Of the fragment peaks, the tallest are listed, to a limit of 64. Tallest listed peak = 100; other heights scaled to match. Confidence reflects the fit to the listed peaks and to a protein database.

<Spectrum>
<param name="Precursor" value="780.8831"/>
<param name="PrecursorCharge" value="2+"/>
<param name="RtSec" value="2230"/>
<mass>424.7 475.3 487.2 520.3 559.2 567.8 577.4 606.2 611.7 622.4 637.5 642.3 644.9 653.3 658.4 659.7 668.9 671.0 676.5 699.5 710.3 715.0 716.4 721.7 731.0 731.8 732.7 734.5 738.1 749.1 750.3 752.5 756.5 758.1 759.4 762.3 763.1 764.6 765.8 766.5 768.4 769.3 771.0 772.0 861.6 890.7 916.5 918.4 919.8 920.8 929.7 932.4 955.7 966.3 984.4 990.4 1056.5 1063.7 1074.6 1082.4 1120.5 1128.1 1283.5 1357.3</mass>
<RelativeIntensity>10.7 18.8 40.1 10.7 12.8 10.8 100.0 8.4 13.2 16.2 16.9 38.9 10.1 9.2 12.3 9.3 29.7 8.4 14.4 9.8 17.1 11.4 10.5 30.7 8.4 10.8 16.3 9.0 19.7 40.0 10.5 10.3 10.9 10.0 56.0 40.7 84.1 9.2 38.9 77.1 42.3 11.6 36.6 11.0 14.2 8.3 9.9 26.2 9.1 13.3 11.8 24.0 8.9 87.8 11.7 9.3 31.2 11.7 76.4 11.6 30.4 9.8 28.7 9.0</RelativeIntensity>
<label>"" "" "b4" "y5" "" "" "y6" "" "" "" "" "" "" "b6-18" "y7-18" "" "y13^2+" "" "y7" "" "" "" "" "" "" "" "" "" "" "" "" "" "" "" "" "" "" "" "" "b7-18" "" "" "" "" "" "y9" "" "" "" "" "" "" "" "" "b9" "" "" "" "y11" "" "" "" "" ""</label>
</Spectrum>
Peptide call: [Gln->pyro-Glu]-QIDM[Oxidation]PSITVGSQTGK (prob. 99%)
Mods: cyclisation to pyroglutamate on the N-terminus and oxidation on M4 | Theoretical neutral mass: 1559.7501 Da | Error: +1.0 ppm | Bonds covered: 6 of 14 | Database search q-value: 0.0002 | Precursor neutral mass: 1559.752 Da | Stretches of unproven order: Q1-I2, D3-M4, P5-S6, I7-T8, S11-K15

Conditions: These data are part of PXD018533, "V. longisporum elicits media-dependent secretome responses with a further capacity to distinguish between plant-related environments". Sample source (organism): Verticillium longisporum. Sample conditions: strain: Vl43; material: culture supernatant (exoproteome); medium: simulated xylem medium; time: 4 days in test medium after 4 days pre-culture. Digestion of the proteins employed trypsin. The mass spectrometer used was LTQ Orbitrap Velos, with CID as the fragmentation method. Fragment tolerance: 0.5 m/z.